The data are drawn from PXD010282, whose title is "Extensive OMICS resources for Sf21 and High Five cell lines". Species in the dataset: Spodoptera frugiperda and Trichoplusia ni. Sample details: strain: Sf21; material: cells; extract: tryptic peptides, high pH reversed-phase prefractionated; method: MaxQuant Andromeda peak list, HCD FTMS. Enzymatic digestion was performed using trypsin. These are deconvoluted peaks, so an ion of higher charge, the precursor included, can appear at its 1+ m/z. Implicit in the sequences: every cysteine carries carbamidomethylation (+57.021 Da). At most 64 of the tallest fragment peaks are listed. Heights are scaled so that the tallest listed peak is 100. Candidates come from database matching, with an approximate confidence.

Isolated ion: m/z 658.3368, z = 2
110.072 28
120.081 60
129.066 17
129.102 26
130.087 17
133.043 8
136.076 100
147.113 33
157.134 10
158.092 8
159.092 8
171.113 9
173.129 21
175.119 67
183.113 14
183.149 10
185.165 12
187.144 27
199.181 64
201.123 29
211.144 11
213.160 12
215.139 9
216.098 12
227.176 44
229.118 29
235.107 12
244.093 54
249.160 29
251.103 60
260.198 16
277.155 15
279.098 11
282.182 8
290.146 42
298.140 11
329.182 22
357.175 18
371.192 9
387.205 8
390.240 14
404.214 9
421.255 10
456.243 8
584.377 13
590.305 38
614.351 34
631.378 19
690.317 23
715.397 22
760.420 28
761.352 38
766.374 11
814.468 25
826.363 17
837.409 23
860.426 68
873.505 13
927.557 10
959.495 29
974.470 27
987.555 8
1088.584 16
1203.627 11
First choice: GADLVVAWVDDR
Probability: 0.99
Mods: none | Formula: C58H90N16O19 | Mass error: +1.7 ppm | Intensity explained: 27% | Cleavages seen: 8 of 11 | Neutral mass: 1314.659 Da | Order not shown by the fragments: G1-A2, W8-D10
Peak annotations:
  129.066 b2
  158.092 y1-NH3
  159.092 immonium W
  175.119 y1
  216.098 a3
  244.093 b3
  290.146 y2
  329.182 a4
  357.175 b4
  456.243 b5
  690.317 y5
  761.352 y6
  860.426 y7
  959.495 y8